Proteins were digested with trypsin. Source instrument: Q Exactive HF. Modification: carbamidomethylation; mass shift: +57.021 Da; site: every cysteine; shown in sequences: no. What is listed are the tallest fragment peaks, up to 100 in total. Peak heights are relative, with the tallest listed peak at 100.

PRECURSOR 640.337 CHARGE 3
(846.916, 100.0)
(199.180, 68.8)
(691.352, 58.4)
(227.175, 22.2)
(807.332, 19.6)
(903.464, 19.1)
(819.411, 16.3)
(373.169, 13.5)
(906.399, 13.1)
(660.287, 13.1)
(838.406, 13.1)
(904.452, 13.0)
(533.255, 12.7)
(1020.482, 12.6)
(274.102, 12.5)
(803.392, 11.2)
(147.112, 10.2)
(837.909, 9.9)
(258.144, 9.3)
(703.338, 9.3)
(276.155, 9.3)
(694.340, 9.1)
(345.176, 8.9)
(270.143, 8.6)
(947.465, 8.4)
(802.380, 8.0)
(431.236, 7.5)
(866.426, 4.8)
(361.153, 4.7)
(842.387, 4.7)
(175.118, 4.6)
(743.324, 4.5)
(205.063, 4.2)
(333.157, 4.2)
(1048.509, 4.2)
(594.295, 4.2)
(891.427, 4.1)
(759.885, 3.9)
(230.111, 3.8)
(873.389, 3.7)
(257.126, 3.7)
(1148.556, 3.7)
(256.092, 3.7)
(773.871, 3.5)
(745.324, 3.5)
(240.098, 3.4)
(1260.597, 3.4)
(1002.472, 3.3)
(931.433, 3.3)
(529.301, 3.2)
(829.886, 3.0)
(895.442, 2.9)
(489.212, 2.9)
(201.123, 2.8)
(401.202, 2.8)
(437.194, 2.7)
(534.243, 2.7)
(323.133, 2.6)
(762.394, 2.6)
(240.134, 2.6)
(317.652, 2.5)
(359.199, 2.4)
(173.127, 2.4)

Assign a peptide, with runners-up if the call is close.
IISSIEQKEETKGAEEK
Conf.: 99%
Alternatives: n/a

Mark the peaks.
147.112 (y1), 173.127 (int. IS-CO), 199.180 (a2), 201.123 (int. IS), 227.175 (b2), 258.144 (y2-H2O), 276.155 (y2), 533.255 (y5), 694.340 (y12-H2O 2+), 703.338 (y12 2+), 759.885 (y13 2+), 762.394 (y7), 803.392 (y14 2+), 837.909 (y15-H2O 2+), 838.406 (y15-NH3 2+), 846.916 (y15 2+), 903.464 (y16 2+), 1002.472 (y9-H2O), 1020.482 (y9)
Looks chimeric with: M[Oxidation]GGVQQQQTQQPYQQR, charge 3, m/z 640.97; its peaks: 175.118 (y1), 205.063 (b2), 361.153 (b4), 431.236 (y3), 489.212 (b5), 594.295 (y4), 691.352 (y5), 745.324 (b7), 819.411 (y6), 873.389 (b8), 947.465 (y7), 1048.509 (y8)